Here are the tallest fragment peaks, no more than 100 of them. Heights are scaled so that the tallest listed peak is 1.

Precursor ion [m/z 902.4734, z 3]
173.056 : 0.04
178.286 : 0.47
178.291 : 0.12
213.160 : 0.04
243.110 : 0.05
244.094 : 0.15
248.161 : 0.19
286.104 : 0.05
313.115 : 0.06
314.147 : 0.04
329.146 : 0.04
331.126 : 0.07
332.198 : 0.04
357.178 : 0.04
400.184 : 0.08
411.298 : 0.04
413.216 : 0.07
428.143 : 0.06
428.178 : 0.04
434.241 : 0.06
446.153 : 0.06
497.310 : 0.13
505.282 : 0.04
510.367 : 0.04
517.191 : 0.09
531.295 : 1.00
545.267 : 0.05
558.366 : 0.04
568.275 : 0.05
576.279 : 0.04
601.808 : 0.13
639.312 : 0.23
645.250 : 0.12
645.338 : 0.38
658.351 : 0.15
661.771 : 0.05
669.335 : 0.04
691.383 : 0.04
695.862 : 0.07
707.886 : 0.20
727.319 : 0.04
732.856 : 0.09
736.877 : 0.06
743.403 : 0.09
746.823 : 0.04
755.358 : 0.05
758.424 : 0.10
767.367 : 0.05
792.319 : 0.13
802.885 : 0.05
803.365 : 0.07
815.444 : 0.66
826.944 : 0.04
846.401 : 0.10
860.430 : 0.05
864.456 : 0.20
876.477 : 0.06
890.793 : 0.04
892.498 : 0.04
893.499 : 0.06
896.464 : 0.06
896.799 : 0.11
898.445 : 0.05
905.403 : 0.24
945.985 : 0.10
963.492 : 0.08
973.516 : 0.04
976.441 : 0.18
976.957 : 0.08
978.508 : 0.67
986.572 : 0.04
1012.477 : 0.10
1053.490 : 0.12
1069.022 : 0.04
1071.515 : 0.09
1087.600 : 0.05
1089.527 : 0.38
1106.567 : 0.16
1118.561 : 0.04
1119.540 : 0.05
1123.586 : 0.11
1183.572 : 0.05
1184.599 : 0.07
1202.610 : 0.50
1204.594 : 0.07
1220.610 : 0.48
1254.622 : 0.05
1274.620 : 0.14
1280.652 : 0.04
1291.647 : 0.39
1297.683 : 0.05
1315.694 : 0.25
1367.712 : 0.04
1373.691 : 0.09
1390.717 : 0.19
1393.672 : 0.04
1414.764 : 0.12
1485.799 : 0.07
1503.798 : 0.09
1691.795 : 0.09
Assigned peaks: 173.056 (b2), 213.160 (internal IV), 243.110 (internal NQ), 244.094 (b3), 248.161 (y2), 313.115 (b4-H2O), 314.147 (internal ANQ), 331.126 (b4), 332.198 (internal FIA), 411.298 (internal IALL), 413.216 (internal VANQ), 428.143 (b5-H2O), 434.241 (y3), 446.153 (b5), 517.191 (b6), 531.295 (y4), 601.808 (y10-H2O++), 645.250 (b7), 645.338 (y5), 695.862 (y12++), 743.403 (y13-H2O++), 758.424 (y6), 792.319 (b8), 815.444 (y7), 892.498 (y16-NH3++), 896.464 (precursor-H2O+++), 896.799 (precursor-NH3+++), 905.403 (b9), 976.441 (b10), 978.508 (y8), 1071.515 (b11-H2O), 1089.527 (b11), 1106.567 (y9), 1184.599 (b12-H2O), 1202.610 (b12), 1220.610 (y10), 1274.620 (y11-NH3), 1291.647 (y11), 1297.683 (b13-H2O), 1315.694 (b13), 1373.691 (y12-NH3), 1390.717 (y12), 1414.764 (b14), 1485.799 (b15), 1503.798 (y13)
Possible peptides:
* GDASDAQFIALLIVANQYGLNPWTK | 99%
Mods: none; Molecular formula: C124H189N31O37; Calculated monoisotopic mass: 2704.3861 Da; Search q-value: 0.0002

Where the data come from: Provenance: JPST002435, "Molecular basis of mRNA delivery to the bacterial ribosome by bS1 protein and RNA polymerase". Sample source (organism): Escherichia coli. Conditions of this sample: fraction: peptide SEC fraction 6. Digested with trypsin. Fragmentation by HCD; spectra measured on Orbitrap Fusion Lumos.